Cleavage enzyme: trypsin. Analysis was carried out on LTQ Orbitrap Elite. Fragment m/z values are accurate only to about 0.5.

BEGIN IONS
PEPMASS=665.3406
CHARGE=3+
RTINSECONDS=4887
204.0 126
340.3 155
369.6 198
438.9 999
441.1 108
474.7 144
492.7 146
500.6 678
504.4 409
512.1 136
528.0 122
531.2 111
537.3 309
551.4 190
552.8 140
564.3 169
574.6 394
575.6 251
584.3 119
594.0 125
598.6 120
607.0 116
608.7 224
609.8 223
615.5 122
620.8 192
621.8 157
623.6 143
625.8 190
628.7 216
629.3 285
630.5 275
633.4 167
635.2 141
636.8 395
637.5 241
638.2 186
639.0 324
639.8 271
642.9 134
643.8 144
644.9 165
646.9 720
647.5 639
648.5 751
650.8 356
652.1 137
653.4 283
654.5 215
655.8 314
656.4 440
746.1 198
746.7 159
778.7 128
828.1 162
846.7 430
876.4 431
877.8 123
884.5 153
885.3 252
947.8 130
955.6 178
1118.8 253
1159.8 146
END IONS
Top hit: ILIDPFFTGNPGFAGQDGK - 99%
Chemical formula: C93H136N22O27
Monoisotopic mass: 1992.9945 Da
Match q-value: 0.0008
Observed mass: 1993.000 Da
Fragment annotation: [(504.4, "y5"), (876.4, "y9"), (438.9, "y9++"), (648.5, "y13++"), (828.1, "y16++"), (884.5, "y17++"), (340.3, "b3"), (846.7, "b7"), (947.8, "b8"), (1118.8, "b10"), (608.7, "b11++"), (636.8, "b12++"), (746.1, "b14++")]